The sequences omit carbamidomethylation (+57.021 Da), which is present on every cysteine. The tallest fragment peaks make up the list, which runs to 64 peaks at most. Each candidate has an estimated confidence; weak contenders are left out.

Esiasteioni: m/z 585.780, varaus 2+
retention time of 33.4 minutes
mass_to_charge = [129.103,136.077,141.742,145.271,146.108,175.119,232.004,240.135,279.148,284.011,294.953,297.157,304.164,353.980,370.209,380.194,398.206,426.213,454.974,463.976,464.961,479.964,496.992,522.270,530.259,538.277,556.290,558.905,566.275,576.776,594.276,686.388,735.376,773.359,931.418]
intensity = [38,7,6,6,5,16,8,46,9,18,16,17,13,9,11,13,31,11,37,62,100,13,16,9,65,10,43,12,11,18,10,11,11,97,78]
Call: (-17.03)-QKGTWGPEER (confidence 90%)
Backbone bonds with an ion: 6 of 9 | Organism: Homo sapiens | Order not fixed by the main ion series: Q1-K2, W5-G6, P7-E8
Peaks accounted for: y1 175.119, y2 304.164, y4 530.259, y6 773.359, y8 931.418, b2 240.135, b3 297.157, b4 398.206, b3-H2O 279.148, b4-H2O 380.194, b5-H2O 566.275, a4 370.209, prec-H2O++ 576.776

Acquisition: The sample originates from Homo sapiens. Protease for the digest: trypsin. Peptides were fragmented with HCD.